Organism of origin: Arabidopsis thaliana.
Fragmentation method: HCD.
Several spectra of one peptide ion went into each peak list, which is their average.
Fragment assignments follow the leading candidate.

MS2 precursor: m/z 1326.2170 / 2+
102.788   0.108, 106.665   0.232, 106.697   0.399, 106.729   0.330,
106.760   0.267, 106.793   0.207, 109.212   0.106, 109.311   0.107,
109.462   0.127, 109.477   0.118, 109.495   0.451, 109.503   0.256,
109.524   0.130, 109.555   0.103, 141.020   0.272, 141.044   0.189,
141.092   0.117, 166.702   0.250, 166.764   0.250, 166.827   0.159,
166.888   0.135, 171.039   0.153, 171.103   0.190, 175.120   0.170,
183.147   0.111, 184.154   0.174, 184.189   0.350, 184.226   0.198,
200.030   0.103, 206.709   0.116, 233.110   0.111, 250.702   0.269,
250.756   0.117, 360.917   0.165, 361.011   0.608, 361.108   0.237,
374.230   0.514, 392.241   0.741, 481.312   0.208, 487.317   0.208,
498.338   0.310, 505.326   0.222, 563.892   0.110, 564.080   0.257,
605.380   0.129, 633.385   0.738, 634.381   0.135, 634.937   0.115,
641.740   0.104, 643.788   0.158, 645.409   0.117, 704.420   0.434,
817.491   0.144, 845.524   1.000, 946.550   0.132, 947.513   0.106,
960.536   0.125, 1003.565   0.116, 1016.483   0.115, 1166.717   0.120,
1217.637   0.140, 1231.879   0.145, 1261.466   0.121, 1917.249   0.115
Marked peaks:
y1	175.120
y4	498.338
y5	645.409
y7	845.524
y8	960.536
b1	392.241
b2	505.326
b3	633.385
b4	704.420
b5	817.491
b6	946.550
b7	1003.565
y4-NH3	481.312
b2-H2O	487.317
a3	605.380
b3 isotope	634.381
Likeliest peptide: (itraq8)-SIQALEGVAM(ox)ELEDSLFPLLR, probability 99%
Mods: an iTRAQ 8-plex tag on the N-terminus and oxidation on M10 | Chemical formula: C111[13C]7H195N28[15N]O37S | Calculated mass: 2650.4195 Da | Matched intensity: 35% | Backbone bonds with an ion: 12 of 20 | Protein: Malate dehydrogenase [NADP], chloroplastic (At5g58330, Q8H1E2) | Protein positions: 141-161 | Protein's organism: Arabidopsis thaliana